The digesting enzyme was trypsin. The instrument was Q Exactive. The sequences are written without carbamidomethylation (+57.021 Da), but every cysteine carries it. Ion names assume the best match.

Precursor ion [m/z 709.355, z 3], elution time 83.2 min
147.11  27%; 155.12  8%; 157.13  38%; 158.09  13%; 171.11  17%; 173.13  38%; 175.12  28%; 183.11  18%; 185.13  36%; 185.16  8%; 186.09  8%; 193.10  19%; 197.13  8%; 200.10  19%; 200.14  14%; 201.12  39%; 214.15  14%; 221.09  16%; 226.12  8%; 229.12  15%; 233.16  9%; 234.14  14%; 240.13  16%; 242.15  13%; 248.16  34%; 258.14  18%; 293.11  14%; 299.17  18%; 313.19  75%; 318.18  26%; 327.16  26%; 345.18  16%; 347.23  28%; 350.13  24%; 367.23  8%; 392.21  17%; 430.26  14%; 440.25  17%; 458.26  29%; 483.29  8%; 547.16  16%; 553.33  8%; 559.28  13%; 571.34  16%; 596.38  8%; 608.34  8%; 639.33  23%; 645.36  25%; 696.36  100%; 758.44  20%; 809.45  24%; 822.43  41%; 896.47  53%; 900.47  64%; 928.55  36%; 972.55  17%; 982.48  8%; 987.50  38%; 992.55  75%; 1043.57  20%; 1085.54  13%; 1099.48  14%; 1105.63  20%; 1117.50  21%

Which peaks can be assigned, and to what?
y6+	696.36
y8+	896.47
b2+	201.12
a2+	173.13
y2+	248.16
b5+	458.26
y3+	347.23
y1+	147.11
b4-H2O+	327.16
int(GYE)	350.13
y7+	809.45
y5+	639.33
b12+	1117.50
int(GY-CO)	193.10
b2-H2O+	183.11
b3+	258.14
int(LG)	171.11
b5-H2O+	440.25
b4+	345.18
b6+	571.34
b3-H2O+	240.13
int(GY)	221.09
int(ID)	229.12
int(YE)	293.11
a5+	430.26
b12-H2O+	1099.48
b6-H2O+	553.33

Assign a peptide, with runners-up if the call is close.
LSGSLIDGSGDDLSLGYEVTK
Certainty: 99%